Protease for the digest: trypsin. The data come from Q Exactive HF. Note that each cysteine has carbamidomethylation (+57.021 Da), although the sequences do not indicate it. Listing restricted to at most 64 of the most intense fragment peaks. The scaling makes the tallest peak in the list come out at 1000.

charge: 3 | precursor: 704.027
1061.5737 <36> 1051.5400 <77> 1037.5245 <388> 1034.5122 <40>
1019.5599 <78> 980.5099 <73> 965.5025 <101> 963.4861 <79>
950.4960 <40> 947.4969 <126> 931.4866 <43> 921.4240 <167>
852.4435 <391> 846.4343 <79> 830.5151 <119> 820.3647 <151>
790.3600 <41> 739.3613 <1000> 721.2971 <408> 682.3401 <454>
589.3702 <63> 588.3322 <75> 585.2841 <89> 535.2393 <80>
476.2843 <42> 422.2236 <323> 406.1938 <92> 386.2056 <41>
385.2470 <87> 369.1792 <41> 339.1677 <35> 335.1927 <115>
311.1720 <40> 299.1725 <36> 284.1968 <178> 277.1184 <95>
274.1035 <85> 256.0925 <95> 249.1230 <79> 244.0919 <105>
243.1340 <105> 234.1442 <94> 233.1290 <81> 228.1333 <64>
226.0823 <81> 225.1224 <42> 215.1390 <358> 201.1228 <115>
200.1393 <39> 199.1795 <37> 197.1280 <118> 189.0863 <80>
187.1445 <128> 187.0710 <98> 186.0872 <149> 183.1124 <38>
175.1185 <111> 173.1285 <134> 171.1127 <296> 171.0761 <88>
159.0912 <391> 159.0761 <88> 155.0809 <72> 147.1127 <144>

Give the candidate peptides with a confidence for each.
GILTSTSADNLGQLGPYSTSK
Confidence: high, 99%

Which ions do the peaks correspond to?
147.1127 (y1), 234.1442 (y2), 335.1927 (y3), 422.2236 (y4), 585.2841 (y5), 682.3401 (y6), 739.3613 (y7), 852.4435 (y8), 980.5099 (y9), 1037.5245 (y10), 171.1127 (b2), 284.1968 (b3), 385.2470 (b4), 963.4861 (y9-NH3), 155.0809 (internal GP), 159.0761 (internal SA), 171.0761 (internal TS-H2O), 186.0872 (internal GQ), 187.0710 (internal AD), 187.1445 (internal LT-CO), 189.0863 (internal TS), 197.1280 (internal LT-H2O), 200.1393 (internal NL-CO), 215.1390 (internal LT), 228.1333 (internal NL), 256.0925 (internal SAD-H2O), 274.1035 (internal SAD), 299.1725 (internal LGQ)
Probable second peptide in the scan: ELLGAGHSVTILTVGEEGSDK/3 at m/z 704.70, with 243.1340 (b2), 406.1938 (y4), 535.2393 (y5), 721.2971 (y7), 820.3647 (y8), 965.5025 (b10)